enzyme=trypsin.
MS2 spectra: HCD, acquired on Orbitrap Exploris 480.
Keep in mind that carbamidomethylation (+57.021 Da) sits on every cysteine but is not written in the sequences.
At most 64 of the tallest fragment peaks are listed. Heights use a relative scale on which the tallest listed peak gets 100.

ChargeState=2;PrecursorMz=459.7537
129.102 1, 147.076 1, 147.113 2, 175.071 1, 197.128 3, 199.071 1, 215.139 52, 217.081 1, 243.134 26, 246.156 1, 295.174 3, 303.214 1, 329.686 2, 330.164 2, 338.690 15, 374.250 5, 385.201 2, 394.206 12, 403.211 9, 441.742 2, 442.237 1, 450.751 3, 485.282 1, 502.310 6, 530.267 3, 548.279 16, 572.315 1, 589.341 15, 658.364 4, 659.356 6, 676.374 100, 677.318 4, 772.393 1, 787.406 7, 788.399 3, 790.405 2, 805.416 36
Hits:
1. LESSQARK | 99%
Formula: C37H67N13O14; Theoretical neutral mass: 917.4930 Da; Error: -0.2 ppm; Share of listed intensity explained: 88%; Bonds covered: 7 of 7; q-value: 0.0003; Cleavage: one end was not made by the enzyme; Order not shown by the fragments: none
What each peak is: 676.374: y6, 215.139: a2, 805.416: y7, 243.134: b2, 589.341: y5, 338.690: y6(2+), 394.206: y7-H2O(2+), 403.211: y7(2+), 787.406: y7-H2O, 502.310: y4, 374.250: y3, 658.364: y6-H2O, 450.751: p-H2O(2+), 295.174: y5(2+), 330.164: b3, 329.686: y6-H2O(2+), 147.113: y1, 303.214: y2, 199.071: int(ES-H2O), 572.315: y5-NH3, 147.076: int(SS-CO), 485.282: y4-NH3, 175.071: int(SS), 129.102: y1-H2O, 772.393: b7, 217.081: int(ES)